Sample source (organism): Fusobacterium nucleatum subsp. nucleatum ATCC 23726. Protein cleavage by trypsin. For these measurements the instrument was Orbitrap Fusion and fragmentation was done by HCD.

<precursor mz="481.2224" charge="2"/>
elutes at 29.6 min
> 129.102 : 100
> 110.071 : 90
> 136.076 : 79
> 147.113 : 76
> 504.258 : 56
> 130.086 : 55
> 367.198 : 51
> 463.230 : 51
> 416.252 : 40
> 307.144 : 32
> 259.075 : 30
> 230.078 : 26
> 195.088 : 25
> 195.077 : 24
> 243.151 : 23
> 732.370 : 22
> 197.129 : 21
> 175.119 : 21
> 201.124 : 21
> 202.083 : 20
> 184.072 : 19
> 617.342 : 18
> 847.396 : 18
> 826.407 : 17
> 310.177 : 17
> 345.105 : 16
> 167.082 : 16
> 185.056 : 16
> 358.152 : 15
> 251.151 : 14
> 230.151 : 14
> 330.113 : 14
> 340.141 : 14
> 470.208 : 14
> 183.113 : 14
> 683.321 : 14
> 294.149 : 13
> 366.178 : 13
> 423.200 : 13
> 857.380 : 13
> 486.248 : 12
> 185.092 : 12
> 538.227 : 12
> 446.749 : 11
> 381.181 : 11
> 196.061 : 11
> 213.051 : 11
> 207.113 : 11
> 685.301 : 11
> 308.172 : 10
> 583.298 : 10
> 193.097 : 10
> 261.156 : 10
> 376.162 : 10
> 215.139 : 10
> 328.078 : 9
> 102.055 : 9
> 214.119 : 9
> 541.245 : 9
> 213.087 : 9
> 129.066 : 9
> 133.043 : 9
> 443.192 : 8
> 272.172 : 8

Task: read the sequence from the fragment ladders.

The 2+ precursor at m/z 481.2224 corresponds to a neutral mass of 960.430 Da.

Here is the y series, read from the C-terminus and starting from water plus a proton (19.018):
y1 147.113: +128.095 = K
y2 310.177: +163.064 = Y
y3 367.198: +57.021 = G
y4 504.258: +137.060 = H
y5 617.342: +113.084 = L/I
y6 732.370: +115.028 = D
y7 847.396: +115.026 = D
Intact peptide (MH+) less the final y ion: 114.04 = N

b ladder (N-terminus first), start = proton (1.007):
b2 230.078: +229.071 = maybe D + N; order not shown
b3 345.105: +115.027 = D

The sequence assigned to this spectrum is NDDIHGYK, and its computed mass is 960.430 Da. The steps do not tell L from I, so the letters chosen there are not shown by the ladders.

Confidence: 0.99
Peak annotations:
* 129.10 = y1-H2O
* 110.07 = imm H
* 136.08 = imm Y
* 147.11 = y1
* 504.26 = y4
* 130.09 = y1-NH3
* 367.20 = y3
* 230.08 = b2
* 195.09 = internal HG
* 732.37 = y6
* 202.08 = a2
* 617.34 = y5
* 847.40 = y7
* 310.18 = y2
* 345.11 = b3
* 358.15 = internal HGY
* 251.15 = internal IH
* 366.18 = internal DIH
* 423.20 = internal DIHG
* 486.25 = y4-H2O
* 213.05 = b2-NH3
* 308.17 = internal IHG
* 328.08 = b3-NH3